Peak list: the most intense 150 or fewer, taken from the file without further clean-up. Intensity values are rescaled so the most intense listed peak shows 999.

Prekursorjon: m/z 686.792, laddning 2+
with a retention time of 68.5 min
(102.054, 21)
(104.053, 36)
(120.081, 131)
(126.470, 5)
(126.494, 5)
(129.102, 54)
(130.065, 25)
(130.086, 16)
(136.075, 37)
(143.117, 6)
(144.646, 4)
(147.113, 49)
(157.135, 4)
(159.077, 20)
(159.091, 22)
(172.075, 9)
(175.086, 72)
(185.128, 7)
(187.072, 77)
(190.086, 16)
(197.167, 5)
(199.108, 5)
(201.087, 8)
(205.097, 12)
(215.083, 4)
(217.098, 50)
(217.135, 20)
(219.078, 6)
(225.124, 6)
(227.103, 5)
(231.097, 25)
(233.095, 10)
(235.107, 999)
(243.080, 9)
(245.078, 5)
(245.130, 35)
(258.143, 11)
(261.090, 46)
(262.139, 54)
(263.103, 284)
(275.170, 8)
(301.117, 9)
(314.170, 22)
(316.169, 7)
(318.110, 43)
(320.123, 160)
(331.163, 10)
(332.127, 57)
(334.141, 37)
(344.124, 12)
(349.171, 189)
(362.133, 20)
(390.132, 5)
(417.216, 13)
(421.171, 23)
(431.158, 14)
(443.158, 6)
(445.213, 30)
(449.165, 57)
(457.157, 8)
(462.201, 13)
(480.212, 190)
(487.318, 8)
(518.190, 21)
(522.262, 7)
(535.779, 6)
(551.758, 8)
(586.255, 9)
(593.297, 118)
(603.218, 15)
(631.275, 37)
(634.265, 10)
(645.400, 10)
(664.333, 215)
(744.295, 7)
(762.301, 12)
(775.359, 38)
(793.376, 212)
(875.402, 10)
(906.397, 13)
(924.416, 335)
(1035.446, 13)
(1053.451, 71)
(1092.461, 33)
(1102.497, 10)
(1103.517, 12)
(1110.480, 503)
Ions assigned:
  147.113 y1
  262.139 y2
  349.171 y3
  480.212 y4
  593.297 y5
  664.333 y6
  793.376 y7
  924.416 y8
  1053.451 y9
  1110.480 y10
  263.103 b2
  320.123 b3
  449.165 b4
  129.102 y1-H2O
  130.086 y1-NH3
  331.163 y3-H2O
  462.201 y4-H2O
  775.359 y7-H2O
  906.397 y8-H2O
  1035.446 y9-H2O
  1092.461 y10-H2O
  431.158 b4-H2O
  235.107 a2
  421.171 a4
  157.135 int. AL-CO
  159.077 int. GE-CO
  185.128 int. AL
  187.072 int. GE
  201.087 int. EA
  205.097 int. FG
  217.135 int. LM-CO
  219.078 int. MS
  233.095 int. EM-CO
  243.080 int. EM-H2O
  245.130 int. LM
  261.090 int. EM
  314.170 int. EAL
  316.169 int. ALM
  318.110 int. GEM
  332.127 int. MEA
  334.141 int. FGE
  390.132 int. EME
  445.213 int. MEAL
  102.054 imm. E
  104.053 imm. M
  120.081 imm. F
Potential peptides: {"DFGEMEALMSDK": 0.99}
Modifications: none
Molecular formula: C57H89N13O22S2
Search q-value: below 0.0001

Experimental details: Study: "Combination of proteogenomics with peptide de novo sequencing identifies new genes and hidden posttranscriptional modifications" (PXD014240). Source organism: Sordaria macrospora. Conditions of this sample: strain: R19027 (wild type); genotype: wild type; genome: PRJNA391581; material: mycelium; time: 7 days; medium: BMM liquid medium; method: trypsin digestion, pH 8. The peptides come from proteins digested with trypsin.